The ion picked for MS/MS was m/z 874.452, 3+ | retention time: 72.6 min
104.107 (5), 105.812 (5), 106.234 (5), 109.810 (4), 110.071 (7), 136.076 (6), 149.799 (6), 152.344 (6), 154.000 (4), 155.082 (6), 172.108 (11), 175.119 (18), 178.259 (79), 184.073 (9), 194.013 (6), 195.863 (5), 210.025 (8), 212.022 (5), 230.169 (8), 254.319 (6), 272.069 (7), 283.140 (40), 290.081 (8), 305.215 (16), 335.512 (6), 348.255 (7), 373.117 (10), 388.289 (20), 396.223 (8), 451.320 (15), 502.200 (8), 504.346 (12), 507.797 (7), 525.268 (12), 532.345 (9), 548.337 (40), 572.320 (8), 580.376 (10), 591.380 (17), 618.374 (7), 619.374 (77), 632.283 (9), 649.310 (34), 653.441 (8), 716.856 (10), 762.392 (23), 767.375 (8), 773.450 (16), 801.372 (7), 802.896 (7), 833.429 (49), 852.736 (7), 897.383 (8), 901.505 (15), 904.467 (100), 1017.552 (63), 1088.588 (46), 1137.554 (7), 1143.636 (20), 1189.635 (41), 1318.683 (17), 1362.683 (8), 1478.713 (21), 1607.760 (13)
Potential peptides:
  DK[TMTpro]APGQLEC[Carbamidomethyl]ETAIAALNSC[Carbamidomethyl]LR 95%
Modifications: a TMTpro tag on K2, carbamidomethylation on C9 and carbamidomethylation on C19 | Formula: C103[13C]7H186N30[15N]2O37S2 | Calculated mass: 2620.3274 Da | Intensity explained: 71% | Backbone bonds with an ion: 15 of 20 | Source protein: Talin-1 (Tln1, P26039) | Location: 1653-1673 | Residues whose order the peaks leave open: D1-K2, P4-G5, N17-L20
What each peak is:
  155.082 int PG
  175.119 y1
  272.069 int EC[Carbamidomethyl]-H2O
  283.140 int PGQ
  290.081 int EC[Carbamidomethyl]
  305.215 tag ion
  396.223 int PGQL
  504.346 int K[TMTpro]A
  507.797 b7(2+)
  525.268 int PGQLE
  548.337 b2
  572.320 b8(2+)
  591.380 a3
  619.374 b3
  632.283 y5-NH3
  649.310 y5
  716.856 b10(2+)
  762.392 y6
  767.375 b11(2+)
  773.450 b5
  802.896 b12(2+)
  833.429 y7
  901.505 b6
  904.467 y8
  1017.552 y9
  1088.588 y10
  1143.636 b8
  1189.635 y11
  1318.683 y12
  1478.713 y13
  1607.760 y14

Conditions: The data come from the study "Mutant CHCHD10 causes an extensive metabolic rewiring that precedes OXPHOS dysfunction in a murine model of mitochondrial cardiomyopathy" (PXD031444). Sample source (organism): Mus musculus. Sample conditions: material: heart. Cleavage enzyme: trypsin. Acquisition: HCD on Orbitrap Fusion Lumos.